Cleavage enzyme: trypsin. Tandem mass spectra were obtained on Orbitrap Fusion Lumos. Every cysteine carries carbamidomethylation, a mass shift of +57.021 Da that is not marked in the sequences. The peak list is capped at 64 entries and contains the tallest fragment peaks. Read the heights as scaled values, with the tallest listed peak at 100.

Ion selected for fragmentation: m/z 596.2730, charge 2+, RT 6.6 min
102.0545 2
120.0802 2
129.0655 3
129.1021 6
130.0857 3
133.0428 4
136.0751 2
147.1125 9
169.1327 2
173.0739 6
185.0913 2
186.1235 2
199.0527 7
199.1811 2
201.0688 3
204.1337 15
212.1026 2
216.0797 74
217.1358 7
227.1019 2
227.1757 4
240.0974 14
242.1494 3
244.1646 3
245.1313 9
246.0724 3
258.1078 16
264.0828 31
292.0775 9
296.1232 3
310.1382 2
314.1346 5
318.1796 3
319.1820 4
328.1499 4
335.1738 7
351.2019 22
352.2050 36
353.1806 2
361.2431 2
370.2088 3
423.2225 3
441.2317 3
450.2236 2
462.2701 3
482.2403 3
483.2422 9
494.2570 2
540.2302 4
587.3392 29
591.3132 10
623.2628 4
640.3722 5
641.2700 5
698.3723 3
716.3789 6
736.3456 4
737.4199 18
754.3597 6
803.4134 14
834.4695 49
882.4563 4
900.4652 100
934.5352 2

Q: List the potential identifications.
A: CMPSEPETIK (confidence 0.99)

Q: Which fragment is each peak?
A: imm. E (102.0545), y1-H2O (129.1021), y1-NH3 (130.0857), a1 (133.0428), y1 (147.1125), a2 (264.0828), b2 (292.0775), internal PSE-H2O (296.1232), internal PET-H2O (310.1382), internal PSE (314.1346), internal PET (328.1499), y3 (361.2431), internal PETI (441.2317), internal PSEPE (540.2302), y5 (587.3392), y6-H2O (698.3723), y6 (716.3789), y7 (803.4134), y8-H2O (882.4563), y8 (900.4652)

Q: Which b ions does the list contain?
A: b2.